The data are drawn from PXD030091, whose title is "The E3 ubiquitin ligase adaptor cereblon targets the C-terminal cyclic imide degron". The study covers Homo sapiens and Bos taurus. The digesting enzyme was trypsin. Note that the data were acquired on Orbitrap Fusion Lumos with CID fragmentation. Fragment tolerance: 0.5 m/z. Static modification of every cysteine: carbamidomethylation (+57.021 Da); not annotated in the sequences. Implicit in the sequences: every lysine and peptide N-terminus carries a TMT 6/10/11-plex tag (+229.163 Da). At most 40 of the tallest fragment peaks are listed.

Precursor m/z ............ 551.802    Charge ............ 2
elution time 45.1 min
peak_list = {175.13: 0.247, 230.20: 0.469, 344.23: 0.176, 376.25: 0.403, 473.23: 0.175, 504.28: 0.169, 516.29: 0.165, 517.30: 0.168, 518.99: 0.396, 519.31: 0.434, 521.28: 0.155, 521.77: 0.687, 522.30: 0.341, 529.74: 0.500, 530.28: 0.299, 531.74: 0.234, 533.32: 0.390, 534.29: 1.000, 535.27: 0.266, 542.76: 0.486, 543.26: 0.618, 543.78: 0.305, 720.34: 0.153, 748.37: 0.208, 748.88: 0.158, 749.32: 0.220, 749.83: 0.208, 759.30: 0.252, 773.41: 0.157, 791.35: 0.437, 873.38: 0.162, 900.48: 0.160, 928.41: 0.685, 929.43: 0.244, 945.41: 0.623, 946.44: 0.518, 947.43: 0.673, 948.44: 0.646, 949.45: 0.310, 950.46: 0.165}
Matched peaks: 175.13: y1 | 344.23: b1 | 473.23: b2-H2O | 542.76: precursor-H2O++ | 720.34: b4 | 759.30: y6 | 773.41: b5-H2O | 791.35: b5 | 900.48: a6 | 928.41: b6 | 929.43: b6 13C
Proposed sequence: NFQTAHR
Confidence: 90%
Molecular formula: C45[13C]4H76N15[15N]O13; Bonds covered: 4 of 6; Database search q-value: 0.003; Residues the ladder does not order: F2-T4